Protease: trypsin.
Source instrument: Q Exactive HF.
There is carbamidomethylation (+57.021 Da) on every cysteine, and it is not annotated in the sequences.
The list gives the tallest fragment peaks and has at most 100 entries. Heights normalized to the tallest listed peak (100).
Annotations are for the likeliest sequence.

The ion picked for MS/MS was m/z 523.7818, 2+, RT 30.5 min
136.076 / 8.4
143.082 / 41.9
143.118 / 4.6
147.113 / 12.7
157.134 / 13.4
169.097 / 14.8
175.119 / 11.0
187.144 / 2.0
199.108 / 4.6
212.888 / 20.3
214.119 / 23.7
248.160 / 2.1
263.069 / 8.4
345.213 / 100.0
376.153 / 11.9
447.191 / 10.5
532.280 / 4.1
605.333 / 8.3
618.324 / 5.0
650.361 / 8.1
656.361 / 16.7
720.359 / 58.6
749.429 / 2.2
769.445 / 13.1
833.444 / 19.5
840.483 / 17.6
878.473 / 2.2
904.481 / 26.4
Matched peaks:
| m/z | ion |
|---|---|
| 147.113 | y1 +K |
| 248.160 | y2 +T |
| 345.213 | y3 +P |
| 605.333 | y5 +M[Oxidation]I |
| 720.359 | y6 +N[Deamidated] |
| 833.444 | y7 +L |
| 904.481 | y8 +A |
| 143.082 | b2 +AA |
| 214.119 | b3 +A |
| 656.361 | y6-CH4SO |
| 769.445 | y7-CH4SO |
| 840.483 | y8-CH4SO |
| 199.108 | int. PT |
| 263.069 | int. N[Deamidated]M[Oxidation] |
| 376.153 | int. LN[Deamidated]M[Oxidation] |
| 447.191 | int. ALN[Deamidated]M[Oxidation] |
Best hit: AAALN[Deamidated]M[Oxidation]IPTK
P(correct): 0.99
Next best: none close
PTMs: deamidation on N5 and oxidation on M6
Elemental formula: C45H79N11O15S
Calculated mass: 1045.5478 Da
Mass error: +1.2 ppm
Bonds covered: 7 of 9
Precursor neutral mass: 1045.549 Da
Order not fixed by the main ion series: M6-I7